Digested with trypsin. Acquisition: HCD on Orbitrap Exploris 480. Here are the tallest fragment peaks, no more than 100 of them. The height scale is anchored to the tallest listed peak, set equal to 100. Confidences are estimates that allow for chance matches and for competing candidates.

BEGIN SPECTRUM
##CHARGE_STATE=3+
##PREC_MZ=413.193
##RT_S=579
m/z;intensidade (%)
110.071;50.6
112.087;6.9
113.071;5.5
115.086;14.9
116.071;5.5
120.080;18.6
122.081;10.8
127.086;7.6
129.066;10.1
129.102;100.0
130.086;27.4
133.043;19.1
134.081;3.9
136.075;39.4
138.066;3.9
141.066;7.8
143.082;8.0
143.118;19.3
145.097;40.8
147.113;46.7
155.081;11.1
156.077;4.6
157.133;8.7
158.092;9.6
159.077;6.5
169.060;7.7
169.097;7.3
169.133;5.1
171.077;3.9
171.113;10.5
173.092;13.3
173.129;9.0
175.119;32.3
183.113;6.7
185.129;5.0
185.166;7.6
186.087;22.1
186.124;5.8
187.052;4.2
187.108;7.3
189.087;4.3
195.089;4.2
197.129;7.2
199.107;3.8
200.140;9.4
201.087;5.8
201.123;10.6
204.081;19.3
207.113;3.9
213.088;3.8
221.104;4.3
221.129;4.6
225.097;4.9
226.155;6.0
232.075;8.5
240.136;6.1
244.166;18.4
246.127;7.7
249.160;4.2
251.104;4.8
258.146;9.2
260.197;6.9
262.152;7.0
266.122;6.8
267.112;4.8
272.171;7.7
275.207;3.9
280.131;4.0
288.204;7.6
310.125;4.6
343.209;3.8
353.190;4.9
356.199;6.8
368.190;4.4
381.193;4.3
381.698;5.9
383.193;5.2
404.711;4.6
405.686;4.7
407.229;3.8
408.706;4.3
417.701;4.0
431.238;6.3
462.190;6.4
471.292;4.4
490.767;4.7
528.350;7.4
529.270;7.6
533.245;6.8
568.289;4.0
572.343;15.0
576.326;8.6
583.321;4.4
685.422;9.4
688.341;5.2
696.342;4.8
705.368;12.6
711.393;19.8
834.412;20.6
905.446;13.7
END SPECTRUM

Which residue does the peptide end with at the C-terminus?
Lysine, K.

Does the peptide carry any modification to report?
Yes, record carbamidomethylation on C3 and carbamidomethylation on C7.

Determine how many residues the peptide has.
The peptide has 10 residues.

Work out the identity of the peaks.
- 147.113: y1 +K
- 576.326: y4 +C[Carbamidomethyl]IR
- 705.368: y5 +E
- 353.190: y5++
- 834.412: y6 +E
- 905.446: y7 +A
- 533.245: y8++ +C[Carbamidomethyl]
- 173.092: b2 +TA
- 129.102: y1-H2O
- 130.086: y1-NH3
- 200.140: y3-NH3++
- 688.341: y5-NH3
- 408.706: y6-H2O++
- 155.081: b2-H2O
- 145.097: a2
- 112.087: imm(R-NH3)
- 133.043: imm(C(cam))

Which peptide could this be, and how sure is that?
- TAC[Carbamidomethyl]AEEC[Carbamidomethyl]IRK [98%]

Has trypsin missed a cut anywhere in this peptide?
Missed cleavages: 1; C-terminal to R9.

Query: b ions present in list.
b2.